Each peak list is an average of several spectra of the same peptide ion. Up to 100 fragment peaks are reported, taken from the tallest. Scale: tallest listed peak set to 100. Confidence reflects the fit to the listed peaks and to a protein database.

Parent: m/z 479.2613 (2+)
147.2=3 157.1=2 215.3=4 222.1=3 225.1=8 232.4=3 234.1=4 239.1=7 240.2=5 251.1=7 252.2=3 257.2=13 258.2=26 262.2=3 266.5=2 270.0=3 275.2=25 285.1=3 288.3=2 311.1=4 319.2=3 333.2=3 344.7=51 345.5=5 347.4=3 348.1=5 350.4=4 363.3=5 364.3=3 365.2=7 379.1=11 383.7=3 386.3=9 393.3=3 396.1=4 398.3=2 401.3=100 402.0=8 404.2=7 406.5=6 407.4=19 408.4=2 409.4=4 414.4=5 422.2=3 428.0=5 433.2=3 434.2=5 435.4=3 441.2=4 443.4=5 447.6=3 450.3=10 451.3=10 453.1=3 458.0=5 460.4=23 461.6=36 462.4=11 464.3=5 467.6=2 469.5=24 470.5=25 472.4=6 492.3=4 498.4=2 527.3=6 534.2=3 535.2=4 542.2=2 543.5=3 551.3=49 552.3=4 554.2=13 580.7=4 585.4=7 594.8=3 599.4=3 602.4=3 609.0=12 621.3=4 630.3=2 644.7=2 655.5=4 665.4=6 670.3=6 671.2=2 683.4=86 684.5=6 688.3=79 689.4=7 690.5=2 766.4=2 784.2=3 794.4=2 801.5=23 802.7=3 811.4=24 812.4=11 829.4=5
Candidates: {"GVIHFEQK": 0.99}
Elemental formula: C44H68N12O12
Calculated mass: 956.5080 Da
Intensity explained: 59%
Source protein: Superoxide dismutase [Cu-Zn] (Sod1, P07632)
Residues: 17-24
Order taken from the database: G1-V2
Peak labels:
  147.2 y1
  157.1 b2
  257.2 y2-H2O
  258.2 y2-NH3
  275.2 y2
  344.7 y5^2+
  386.3 y3-H2O
  401.3 y6^2+
  404.2 y3
  407.4 b4
  408.4 b4 iso1
  470.5 parent-H2O^2+
  551.3 y4
  552.3 y4 iso1
  554.2 b5
  665.4 b6-H2O
  683.4 b6
  684.5 b6 iso1
  688.3 y5
  689.4 y5 iso1
  794.4 b7-NH3
  801.5 y6
  811.4 b7
  812.4 b7 iso1

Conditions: The sample was obtained from Rattus norvegicus. Fragmentation | CID. Fragment tolerance: 0.5 m/z.